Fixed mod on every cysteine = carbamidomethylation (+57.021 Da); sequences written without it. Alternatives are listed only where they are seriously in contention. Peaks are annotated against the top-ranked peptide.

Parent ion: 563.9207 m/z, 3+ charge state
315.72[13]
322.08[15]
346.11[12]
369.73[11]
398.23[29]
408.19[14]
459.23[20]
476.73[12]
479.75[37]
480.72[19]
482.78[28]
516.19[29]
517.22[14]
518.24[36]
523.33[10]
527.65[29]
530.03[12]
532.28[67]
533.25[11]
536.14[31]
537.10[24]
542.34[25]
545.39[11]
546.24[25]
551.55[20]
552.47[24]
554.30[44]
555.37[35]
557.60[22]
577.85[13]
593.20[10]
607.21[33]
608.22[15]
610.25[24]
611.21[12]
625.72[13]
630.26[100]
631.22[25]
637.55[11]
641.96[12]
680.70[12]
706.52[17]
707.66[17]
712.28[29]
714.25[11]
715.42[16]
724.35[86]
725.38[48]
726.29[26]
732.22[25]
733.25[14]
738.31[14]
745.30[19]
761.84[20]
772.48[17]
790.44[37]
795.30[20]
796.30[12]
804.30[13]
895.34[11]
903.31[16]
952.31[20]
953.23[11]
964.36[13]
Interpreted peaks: 408.19 (y3); 536.14 (y4); 607.21 (y5); 738.31 (y6); 795.30 (y7); 398.23 (y7^2); 479.75 (y8^2); 745.30 (y13^2); 518.24 (b5); 732.22 (b7); 895.34 (b8); 952.31 (b9); 476.73 (b9^2); 542.34 (b10^2); 641.96 (b12^2); 772.48 (b14^2); 577.85 (b11^2 or y10-H2O^2); 608.22 (y5 iso1); 733.25 (b7 iso1); 796.30 (y7 iso1); 953.23 (b9 iso1)
Top candidate: LSDSDTLYGMAQCTK (0.98)
Monoisotopic mass: 1688.7386 Da
Mass error: +1.0 ppm
Explained intensity: 28%

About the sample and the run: Protein cleavage by trypsin. Peptide fragmentation: CID. Fragment tolerance: 0.5 m/z.